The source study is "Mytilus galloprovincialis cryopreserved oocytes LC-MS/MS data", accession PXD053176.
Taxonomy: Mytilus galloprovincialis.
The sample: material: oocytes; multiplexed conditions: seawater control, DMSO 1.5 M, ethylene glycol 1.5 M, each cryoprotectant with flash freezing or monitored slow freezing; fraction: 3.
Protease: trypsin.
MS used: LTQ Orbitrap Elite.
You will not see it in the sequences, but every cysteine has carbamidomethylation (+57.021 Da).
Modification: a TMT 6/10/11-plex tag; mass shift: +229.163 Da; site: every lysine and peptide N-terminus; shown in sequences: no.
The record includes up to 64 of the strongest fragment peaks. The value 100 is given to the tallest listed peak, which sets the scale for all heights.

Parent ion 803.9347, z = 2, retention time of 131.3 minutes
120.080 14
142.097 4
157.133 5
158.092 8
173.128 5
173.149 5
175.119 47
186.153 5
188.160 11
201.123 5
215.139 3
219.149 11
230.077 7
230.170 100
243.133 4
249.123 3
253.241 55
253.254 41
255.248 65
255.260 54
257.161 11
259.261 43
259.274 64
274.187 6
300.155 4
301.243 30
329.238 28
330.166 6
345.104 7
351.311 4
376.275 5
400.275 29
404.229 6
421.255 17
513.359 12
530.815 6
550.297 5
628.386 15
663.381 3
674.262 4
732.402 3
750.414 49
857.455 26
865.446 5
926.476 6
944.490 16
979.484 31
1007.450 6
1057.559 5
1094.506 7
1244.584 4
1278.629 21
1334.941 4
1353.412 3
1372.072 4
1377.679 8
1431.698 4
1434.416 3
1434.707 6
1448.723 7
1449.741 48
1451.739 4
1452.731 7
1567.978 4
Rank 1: VAIDNDSLEFVR
Confidence: 99%
Also possible: none close
PTMs: only the fixed ones
Molecular formula: C68[13C]4H116N17[15N]O23
Theoretical neutral mass: 1605.8565 Da
Precursor mass error: -1.0 ppm
Explained intensity: 49%
Bonds covered: 11 of 11
Source protein: Iron-sulfur cluster assembly 2 homolog, mitochondrial (MGAL_10B065173, A0A8B6FSS7)
Protein positions: 83-94
Taxon: Mytilus galloprovincialis
Observed mass: 1605.855 Da
Identified fragments:
120.080 14 immonium F
142.097 4 ?
157.133 5 ?
158.092 8 y1-NH3+
173.128 5 ?
173.149 5 ?
175.119 47 y1+
186.153 5 ?
188.160 11 ?
201.123 5 ?
215.139 3 ?
219.149 11 ?
230.077 7 ?
230.170 100 whole tag
243.133 4 ?
249.123 3 ?
253.241 55 ?
253.254 41 ?
255.248 65 ?
255.260 54 ?
257.161 11 y2-NH3+
259.261 43 ?
259.274 64 ?
274.187 6 y2+
300.155 4 AID internal
301.243 30 a1+
329.238 28 b1+
330.166 6 SLE internal
345.104 7 DND internal
351.311 4 ?
376.275 5 ?
400.275 29 b2+
404.229 6 y3-NH3+
421.255 17 y3+
513.359 12 b3+
530.815 6 ?
550.297 5 y4+
628.386 15 b4+
663.381 3 y5+
674.262 4 ?
732.402 3 y6-H2O+
750.414 49 y6+
857.455 26 b6+
865.446 5 y7+
926.476 6 b7-H2O+
944.490 16 b7+
979.484 31 y8+
1007.450 6 ?
1057.559 5 ?
1094.506 7 y9+
1244.584 4 ?
1278.629 21 y11+
1334.941 4 ?
1353.412 3 ?
1372.072 4 ?
1377.679 8 ?
1431.698 4 ?
1434.416 3 ?
1434.707 6 ?
1448.723 7 ?
1449.741 48 ?
1451.739 4 ?
1452.731 7 ?
1567.978 4 ?